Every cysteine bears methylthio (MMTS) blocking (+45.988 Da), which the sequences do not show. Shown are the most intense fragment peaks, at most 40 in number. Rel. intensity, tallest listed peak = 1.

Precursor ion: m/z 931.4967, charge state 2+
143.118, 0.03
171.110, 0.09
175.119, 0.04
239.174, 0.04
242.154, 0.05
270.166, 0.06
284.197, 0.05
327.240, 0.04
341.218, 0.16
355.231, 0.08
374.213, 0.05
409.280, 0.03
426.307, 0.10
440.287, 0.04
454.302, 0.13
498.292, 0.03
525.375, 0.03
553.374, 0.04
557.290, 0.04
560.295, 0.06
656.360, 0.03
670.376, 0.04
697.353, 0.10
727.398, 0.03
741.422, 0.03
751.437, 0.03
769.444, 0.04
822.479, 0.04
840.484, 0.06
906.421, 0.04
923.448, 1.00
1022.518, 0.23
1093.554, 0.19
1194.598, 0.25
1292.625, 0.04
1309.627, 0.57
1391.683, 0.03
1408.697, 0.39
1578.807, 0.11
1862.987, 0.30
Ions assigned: 143.118 [a2] | 171.110 [b2] | 175.119 [y1] | 284.197 [b3] | 341.218 [b4] | 374.213 [y3] | 426.307 [a5] | 454.302 [b5] | 525.375 [a6] | 553.374 [b6] | 560.295 [y4] | 697.353 [y5] | 751.437 [b8-H2O] | 769.444 [b8] | 822.479 [b9-H2O] | 840.484 [b9] | 906.421 [y7-NH3] | 923.448 [y7] | 1022.518 [y8] | 1093.554 [y9] | 1194.598 [y10] | 1309.627 [y11] | 1391.683 [y12-NH3] | 1408.697 [y12] | 1578.807 [y14]
Suggested sequence: VALGLVDTAVPEHWAQR
Confidence: 99%
Formula: C84H132N24O24
Share of listed intensity explained: 81%
Neutral mass: 1860.979 Da
Stretches of unproven order: V1-A2, P11-E12, A15-Q16

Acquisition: The biological material was derived from Acipenser baerii. Sample details: material: seminal plasma; treatment: LH-RH injection. The proteins were cleaved with trypsin. The mass spectrometer was Orbitrap Exploris 480.